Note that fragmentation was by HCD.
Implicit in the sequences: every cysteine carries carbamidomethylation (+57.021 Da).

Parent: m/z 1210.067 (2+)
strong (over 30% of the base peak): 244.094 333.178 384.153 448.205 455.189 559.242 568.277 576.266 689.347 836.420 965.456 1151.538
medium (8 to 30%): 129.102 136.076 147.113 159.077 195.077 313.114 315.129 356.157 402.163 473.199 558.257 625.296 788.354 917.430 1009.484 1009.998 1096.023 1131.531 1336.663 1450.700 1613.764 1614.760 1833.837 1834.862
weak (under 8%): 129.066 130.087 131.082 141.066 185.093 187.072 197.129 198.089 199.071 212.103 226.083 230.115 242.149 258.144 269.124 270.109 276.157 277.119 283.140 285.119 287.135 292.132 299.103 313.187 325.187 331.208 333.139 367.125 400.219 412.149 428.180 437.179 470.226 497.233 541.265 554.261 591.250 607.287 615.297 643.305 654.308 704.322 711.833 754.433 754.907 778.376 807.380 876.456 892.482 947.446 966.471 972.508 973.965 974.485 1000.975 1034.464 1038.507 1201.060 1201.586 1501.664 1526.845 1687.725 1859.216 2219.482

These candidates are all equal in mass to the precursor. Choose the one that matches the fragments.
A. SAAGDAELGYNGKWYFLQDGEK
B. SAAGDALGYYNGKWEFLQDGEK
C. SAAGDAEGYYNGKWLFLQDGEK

SAAGDALGYYNGKWEFLQDGEK, candidate B.

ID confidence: 99%
Interpreted peaks:
- 147.113: y1 +K
- 276.157: y2 +E
- 333.178: y3 +G
- 448.205: y4 +D
- 576.266: y5 +Q
- 689.347: y6 +L
- 836.420: y7 +F
- 965.456: y8 +E
- 1151.538: y9 +W
- 1336.663: y11 +GK
- 1450.700: y12 +N
- 1613.764: y13 +Y
- 807.380: y13^2+
- 1833.837: y15 +GY
- 917.430: y15^2+
- 973.965: y16^2+ +L
- 1009.484: y17^2+ +A
- 159.077: b2 +SA
- 230.115: b3 +A
- 287.135: b4 +G
- 402.163: b5 +D
- 473.199: b6 +A
- 643.305: b8 +LG
- 129.102: y1-18
- 130.087: y1-17
- 258.144: y2-18
- 558.257: y5-18
- 559.242: y5-17
- 947.446: y8-18
- 1000.975: y17-17^2+
- 141.066: b2-18
- 212.103: b3-18
- 269.124: b4-18
- 384.153: b5-18
- 455.189: b6-18
- 568.277: b7-18
- 625.296: b8-18
- 788.354: b9-18
- 131.082: a2
- 1201.060: prec-18^2+
- 129.066: internal AG
- 187.072: internal DA
- 242.149: internal LQ
- 244.094: internal QD
- 277.119: internal EF
- 315.129: internal AAGD
- 136.076: Y immonium
- 1614.760: y13 iso1